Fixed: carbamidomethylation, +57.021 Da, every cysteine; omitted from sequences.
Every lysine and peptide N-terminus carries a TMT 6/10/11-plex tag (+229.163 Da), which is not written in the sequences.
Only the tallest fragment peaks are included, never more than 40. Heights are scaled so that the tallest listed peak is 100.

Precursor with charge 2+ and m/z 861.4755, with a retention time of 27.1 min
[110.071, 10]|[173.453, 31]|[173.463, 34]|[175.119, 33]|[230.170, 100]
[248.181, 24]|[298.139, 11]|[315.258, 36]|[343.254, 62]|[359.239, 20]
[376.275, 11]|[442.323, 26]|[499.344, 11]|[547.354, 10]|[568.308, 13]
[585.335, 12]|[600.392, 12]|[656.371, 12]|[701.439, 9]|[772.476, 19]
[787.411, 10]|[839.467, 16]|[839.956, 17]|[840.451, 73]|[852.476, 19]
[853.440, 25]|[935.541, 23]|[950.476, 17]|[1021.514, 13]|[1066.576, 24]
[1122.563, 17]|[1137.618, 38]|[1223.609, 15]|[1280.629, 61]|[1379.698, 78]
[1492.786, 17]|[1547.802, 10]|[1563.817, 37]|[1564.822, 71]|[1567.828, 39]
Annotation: 175.119 is y1, 359.239 is y3, 585.335 is y5, 656.371 is y6, 787.411 is y7, 950.476 is y8, 1021.514 is y9, 1122.563 is y10, 1223.609 is y11, 1280.629 is y12, 1379.698 is y13, 343.254 is b1, 442.323 is b2, 499.344 is b3, 600.392 is b4, 701.439 is b5, 772.476 is b6, 935.541 is b7, 1066.576 is b8, 1137.618 is b9, 568.308 is y5-NH3, 315.258 is a1, 852.476 is prec-H2O++, 298.139 is internal-APE, 230.170 is tag ion
ID: IVGTTAYMAPEALR
Estimated probability: 99%
Modified residues: only the fixed ones
Elemental formula: C74[13C]4H129N18[15N]O22S
Calculated mass: 1720.9385 Da
Precursor mass error: -1.2 ppm
Explained intensity: 62%
Bond coverage: 11 of 13
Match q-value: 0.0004
From protein: Interleukin-1 receptor-associated kinase 4 (IRAK4, Q9NWZ3)
Location: 348-361
Organism: Homo sapiens
Observed mass: 1720.936 Da
Residues the ladder does not order: P10-E11, A12-L13

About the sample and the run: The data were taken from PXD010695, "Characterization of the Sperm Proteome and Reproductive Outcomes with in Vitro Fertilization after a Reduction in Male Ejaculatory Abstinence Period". Origin (species): Homo sapiens. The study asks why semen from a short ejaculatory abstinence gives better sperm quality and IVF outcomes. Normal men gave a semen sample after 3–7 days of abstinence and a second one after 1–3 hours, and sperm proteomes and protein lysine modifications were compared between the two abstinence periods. Sample conditions: material: sperm from semen; clinical group: normal. Digested with trypsin. The spectra come from Orbitrap Fusion, and fragmentation was by HCD.